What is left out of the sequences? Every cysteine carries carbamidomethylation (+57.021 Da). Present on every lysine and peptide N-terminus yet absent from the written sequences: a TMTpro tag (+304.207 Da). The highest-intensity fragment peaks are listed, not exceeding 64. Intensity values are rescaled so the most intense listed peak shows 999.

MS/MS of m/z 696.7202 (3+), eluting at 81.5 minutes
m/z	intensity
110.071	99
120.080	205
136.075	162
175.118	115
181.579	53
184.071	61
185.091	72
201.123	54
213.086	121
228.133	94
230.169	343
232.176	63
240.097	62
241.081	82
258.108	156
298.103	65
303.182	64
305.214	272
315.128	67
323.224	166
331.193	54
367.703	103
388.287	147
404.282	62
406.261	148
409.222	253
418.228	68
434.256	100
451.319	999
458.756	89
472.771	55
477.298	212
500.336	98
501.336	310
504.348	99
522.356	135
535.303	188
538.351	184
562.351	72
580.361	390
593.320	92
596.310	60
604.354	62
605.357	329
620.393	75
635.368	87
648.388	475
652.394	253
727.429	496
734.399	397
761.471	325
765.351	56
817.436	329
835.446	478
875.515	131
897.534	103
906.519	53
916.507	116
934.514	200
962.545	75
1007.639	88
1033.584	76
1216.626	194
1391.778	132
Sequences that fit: {"TAQETVQEGIFEK": 0.99}
PTMs: only the fixed ones; Calculated monoisotopic mass: 2087.1396 Da; Matched intensity: 48%; Bond coverage: 10 of 12; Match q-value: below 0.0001; Precursor neutral mass: 2087.139 Da; Residues the ladder does not order: Q7-E8, G9-I10
Ion assignments:
110.071	99	?
120.080	205	imm(F)
136.075	162	?
175.118	115	?
181.579	53	?
184.071	61	?
185.091	72	?
201.123	54	TV internal
213.086	121	?
228.133	94	VQ internal
230.169	343	?
232.176	63	?
240.097	62	QE-H2O internal
241.081	82	?
258.108	156	QE internal
298.103	65	?
303.182	64	?
305.214	272	cleaved tag
315.128	67	QEG internal
323.224	166	?
331.193	54	?
367.703	103	?
388.287	147	?
404.282	62	?
406.261	148	b1
409.222	253	?
418.228	68	?
434.256	100	?
451.319	999	y1
458.756	89	?
472.771	55	?
477.298	212	b2
500.336	98	?
501.336	310	?
504.348	99	?
522.356	135	?
535.303	188	?
538.351	184	?
562.351	72	y2-H2O
580.361	390	y2
593.320	92	?
596.310	60	?
604.354	62	?
605.357	329	b3
620.393	75	?
635.368	87	?
648.388	475	?
652.394	253	?
727.429	496	y3
734.399	397	b4
761.471	325	?
765.351	56	?
817.436	329	b5-H2O
835.446	478	b5
875.515	131	?
897.534	103	y5
906.519	53	a6
916.507	116	b6-H2O
934.514	200	b6
962.545	75	?
1007.639	88	?
1033.584	76	?
1216.626	194	?
1391.778	132	?
Probably co-isolated: ETLLNSATTSLNSK, 3+, precursor 696.40. Ions: b2 535.303, y2 538.351, b3 648.388, y3 652.394, b4 761.471, b5 875.515, b6 962.545, b7 1033.584

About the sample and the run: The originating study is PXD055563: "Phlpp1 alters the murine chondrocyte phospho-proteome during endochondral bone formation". Derived from Mus musculus. The sample: material: chondrocytes; extract: total protein (unenriched); fraction: 09. Protein digestion was performed with trypsin. Instrument: Orbitrap Fusion Lumos.